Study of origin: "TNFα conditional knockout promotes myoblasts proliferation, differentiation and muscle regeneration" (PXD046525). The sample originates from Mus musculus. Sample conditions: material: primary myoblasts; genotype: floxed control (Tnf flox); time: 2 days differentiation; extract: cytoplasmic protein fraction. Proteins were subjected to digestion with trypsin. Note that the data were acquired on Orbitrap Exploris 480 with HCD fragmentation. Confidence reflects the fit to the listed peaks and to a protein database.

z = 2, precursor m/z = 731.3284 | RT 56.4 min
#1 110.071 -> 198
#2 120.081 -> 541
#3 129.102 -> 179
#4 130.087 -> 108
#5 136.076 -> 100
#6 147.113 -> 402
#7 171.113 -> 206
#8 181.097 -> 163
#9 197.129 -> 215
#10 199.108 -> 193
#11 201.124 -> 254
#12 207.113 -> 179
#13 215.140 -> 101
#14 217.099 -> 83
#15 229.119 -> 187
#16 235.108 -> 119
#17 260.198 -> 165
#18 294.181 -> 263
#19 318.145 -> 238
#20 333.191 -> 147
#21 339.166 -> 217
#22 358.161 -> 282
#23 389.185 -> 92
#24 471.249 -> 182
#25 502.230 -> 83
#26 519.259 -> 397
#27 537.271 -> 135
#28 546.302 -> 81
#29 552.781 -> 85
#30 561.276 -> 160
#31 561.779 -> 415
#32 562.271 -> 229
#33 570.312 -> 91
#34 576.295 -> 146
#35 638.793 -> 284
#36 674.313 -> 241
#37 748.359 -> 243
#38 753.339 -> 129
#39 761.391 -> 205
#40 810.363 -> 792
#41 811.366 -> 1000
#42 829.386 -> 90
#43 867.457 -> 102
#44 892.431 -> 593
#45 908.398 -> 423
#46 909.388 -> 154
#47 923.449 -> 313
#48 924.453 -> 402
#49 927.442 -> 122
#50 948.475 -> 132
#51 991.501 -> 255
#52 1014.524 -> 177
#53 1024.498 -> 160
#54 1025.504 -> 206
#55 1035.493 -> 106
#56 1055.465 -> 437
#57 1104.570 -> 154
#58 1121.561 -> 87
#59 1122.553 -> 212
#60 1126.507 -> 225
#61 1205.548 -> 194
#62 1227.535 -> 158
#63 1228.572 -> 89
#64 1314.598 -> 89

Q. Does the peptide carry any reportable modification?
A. Yes. Mods: carbamidomethylation on C6.

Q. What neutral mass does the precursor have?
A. 1460.642 Da, the result of (m/z minus 1.00728) times 2.

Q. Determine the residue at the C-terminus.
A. Lysine (K).

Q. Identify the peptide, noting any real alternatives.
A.
- FSTAFC[Carbamidomethyl]SVNDWK (99%)

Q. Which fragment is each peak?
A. imm(F) at 120.08, y_8 at 1055.47, y_7 at 908.40, y_1 at 147.11, y_6 at 748.36, b_3-H2O at 318.15, y_4 at 562.27, y_9 at 1126.51, y_1-H2O at 129.10, a_2 at 207.11, y_10 at 1227.54, y_2 at 333.19, b_2 at 235.11, y_1-NH3 at 130.09, b_4-H2O at 389.19, y_11 at 1314.60, b_2-H2O at 217.10
Likely interfering peptide: DIELVMSQANVSR, 2+, precursor 731.37. Ions: b_2 at 229.12, b_3 at 358.16, b_4 at 471.25, y_5 at 546.30, b_5 at 570.31, y_7 at 761.39, y_8 at 892.43, y_9 at 991.50